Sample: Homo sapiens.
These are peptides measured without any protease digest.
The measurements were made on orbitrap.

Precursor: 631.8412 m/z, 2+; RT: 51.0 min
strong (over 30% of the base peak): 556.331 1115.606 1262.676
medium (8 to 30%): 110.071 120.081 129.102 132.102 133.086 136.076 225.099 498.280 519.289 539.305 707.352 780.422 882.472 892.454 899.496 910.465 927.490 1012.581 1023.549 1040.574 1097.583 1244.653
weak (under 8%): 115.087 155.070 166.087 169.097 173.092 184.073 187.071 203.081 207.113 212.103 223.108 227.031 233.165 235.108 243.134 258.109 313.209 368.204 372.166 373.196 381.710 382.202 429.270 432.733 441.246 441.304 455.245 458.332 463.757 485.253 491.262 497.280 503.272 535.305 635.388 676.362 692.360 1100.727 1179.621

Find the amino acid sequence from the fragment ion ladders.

The neutral mass calculated from the precursor m/z 631.8412 and charge 2+ is 1261.668 Da.

y series | from C-terminus | start H2O + H+ (19.018):
y1 166.087: +147.069 = F
y2 223.108: +57.021 = G
y(n) 707.352: +484.244 = unidentified residues
Remainder from the last y ion to MH+: 555.32 = unidentified residues

b fragments, read from the N-terminus, starting with one proton (1.007):
b2 313.209: +312.202 = possibly R + R
b3 441.304: +128.095 = K
b4 556.331: +115.027 = D
b6 780.422: +224.091 = possibly H + S (order not shown)
b7 927.490: +147.068 = F
b8 1040.574: +113.084 = L/I
Taking water and the last b ion from MH+ leaves 204.09 = possibly F + G (order not shown)

From these steps alone: <gap 312.202>KD<gap 224.091>FLGF. L = Leu or Ile.

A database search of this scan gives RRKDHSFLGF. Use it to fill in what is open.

312.202 = RR (calculated 312.202)
224.091 = HS (calculated 224.091)
Peptide mass: 1261.668 Da (calculated).

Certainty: firm, 99%
Peak assignments: 166.087 = y1, 223.108 = y2, 707.352 = y6, 313.209 = b2, 441.304 = b3, 556.331 = b4, 780.422 = b6, 927.490 = b7, 1040.574 = b8, 539.305 = b4-NH3, 676.362 = b5-NH3, 381.710 = b6-H2O++, 382.202 = b6-NH3++, 910.465 = b7-NH3, 455.245 = b7-H2O++, 1023.549 = b8-NH3, 899.496 = a7, 1012.581 = a8, 1262.676 = p, 372.166 = internal-HSF, 485.253 = internal-HSFL, 110.071 = immonium H, 120.081 = immonium F